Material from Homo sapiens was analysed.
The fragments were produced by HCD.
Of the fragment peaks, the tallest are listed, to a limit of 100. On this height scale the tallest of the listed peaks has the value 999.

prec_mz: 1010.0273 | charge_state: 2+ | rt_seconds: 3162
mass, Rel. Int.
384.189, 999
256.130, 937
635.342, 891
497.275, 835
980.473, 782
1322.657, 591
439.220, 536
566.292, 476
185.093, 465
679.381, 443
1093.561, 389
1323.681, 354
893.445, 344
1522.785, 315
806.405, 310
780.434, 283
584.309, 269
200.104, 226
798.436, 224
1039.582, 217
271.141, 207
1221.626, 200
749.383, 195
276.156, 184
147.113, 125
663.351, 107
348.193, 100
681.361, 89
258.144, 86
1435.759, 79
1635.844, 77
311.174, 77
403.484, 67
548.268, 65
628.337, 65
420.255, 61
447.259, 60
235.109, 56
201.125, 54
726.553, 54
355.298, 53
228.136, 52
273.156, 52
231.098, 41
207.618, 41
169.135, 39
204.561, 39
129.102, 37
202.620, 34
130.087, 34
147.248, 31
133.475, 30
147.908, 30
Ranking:
1) [+42.0106]-AAAQLSLTQLSSGNPVYEK, 0.99
Elemental formula: C88H143N23O31 | Calculated mass: 2018.0320 Da | From protein: Epidermal growth factor receptor substrate 15 (EPS15, P42566) | Residues: 3-21 | Species: Homo sapiens | Neutral mass: 2018.040 Da | Order not fixed by the main ion series: A1-A2, P15-V16
Assignments: y1-H2O (129.102); y1-NH3 (130.087); y1 (147.113); b2 (185.093); internal AQ (200.104); internal LS (201.125); a3 (228.136); b3 (256.130); y2-H2O (258.144); internal AAQ (271.141); y2 (276.156); internal NPV (311.174); b4 (384.189); y3 (439.220); b5 (497.275); b6-H2O (566.292); b6 (584.309); y5 (635.342); b7-H2O (679.381); y6 (749.383); b8-H2O (780.434); b8 (798.436); y7 (806.405); y8 (893.445); y9 (980.473); b10 (1039.582); y10 (1093.561); y11 (1221.626); y12 (1322.657); y13 (1435.759); y14 (1522.785); y15 (1635.844)